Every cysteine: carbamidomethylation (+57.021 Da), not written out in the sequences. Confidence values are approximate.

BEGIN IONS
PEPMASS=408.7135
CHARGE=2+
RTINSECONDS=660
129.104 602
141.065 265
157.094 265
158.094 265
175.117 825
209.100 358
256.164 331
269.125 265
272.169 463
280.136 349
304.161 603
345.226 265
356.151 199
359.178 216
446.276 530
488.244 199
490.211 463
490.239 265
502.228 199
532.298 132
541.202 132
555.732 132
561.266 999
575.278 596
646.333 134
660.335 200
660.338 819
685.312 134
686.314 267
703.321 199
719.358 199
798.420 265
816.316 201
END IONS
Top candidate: GVVAADER, 0.99
Modifications: none
Precursor mass error: -1.6 ppm
Matched intensity: 38%
Measured neutral mass: 815.412 Da
Fragment matches: 129.104 a2, 157.094 b2, 158.094 y1-NH3, 175.117 y1, 256.164 b3, 304.161 y2, 490.239 y4, 561.266 y5, 660.335 y6

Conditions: Sample details: organism: Mycobacterium bovis BCG; medium: Sauton medium; extract: SDS-PAGE gel band, in-gel trypsin digest. Digest: trypsin. MS/MS acquired on TripleTOF 5600.